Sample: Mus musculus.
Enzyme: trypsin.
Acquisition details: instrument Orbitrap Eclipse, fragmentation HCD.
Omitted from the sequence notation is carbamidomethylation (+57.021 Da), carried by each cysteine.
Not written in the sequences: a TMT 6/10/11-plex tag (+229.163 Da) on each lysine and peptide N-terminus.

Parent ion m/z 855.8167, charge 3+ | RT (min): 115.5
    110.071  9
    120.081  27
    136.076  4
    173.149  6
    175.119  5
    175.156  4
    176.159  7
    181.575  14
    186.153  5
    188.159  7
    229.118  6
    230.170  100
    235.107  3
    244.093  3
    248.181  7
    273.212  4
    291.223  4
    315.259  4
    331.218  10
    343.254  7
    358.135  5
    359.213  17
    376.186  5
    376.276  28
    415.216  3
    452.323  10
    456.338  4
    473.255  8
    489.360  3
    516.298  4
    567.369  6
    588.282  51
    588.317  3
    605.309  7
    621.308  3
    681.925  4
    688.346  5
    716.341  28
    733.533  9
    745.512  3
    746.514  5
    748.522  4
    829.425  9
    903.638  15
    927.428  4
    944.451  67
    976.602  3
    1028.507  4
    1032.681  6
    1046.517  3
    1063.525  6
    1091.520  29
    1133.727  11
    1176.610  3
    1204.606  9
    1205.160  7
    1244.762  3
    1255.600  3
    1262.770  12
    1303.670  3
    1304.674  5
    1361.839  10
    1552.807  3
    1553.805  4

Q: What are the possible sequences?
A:
1. ENDQLDFIVETEGLKK: 0.99

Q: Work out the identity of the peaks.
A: 376.28 y1, 733.53 y2, 903.64 y4, 452.32 y4²⁺, 1032.68 y5, 1133.73 y6, 567.37 y6²⁺, 1262.77 y7, 1361.84 y8, 359.21 b1, 473.26 b2, 588.28 b3, 716.34 b4, 829.43 b5, 944.45 b6, 1091.52 b7, 1204.61 b8, 1303.67 b9, 1244.76 y7-H2O, 927.43 b6-NH3, 331.22 a1, 688.35 a4, 1063.53 a7, 1176.61 a8, 229.12 internal LD, 244.09 internal DQ, 358.14 internal NDQ, 376.19 internal LDF, 120.08 F immonium, 230.17 cleaved tag, 1304.67 b9+i

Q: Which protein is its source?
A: Tripartite motif-containing protein 2 (Trim2, Q9ESN6), residues 295 to 310; it is shared, with other genes numbering 1.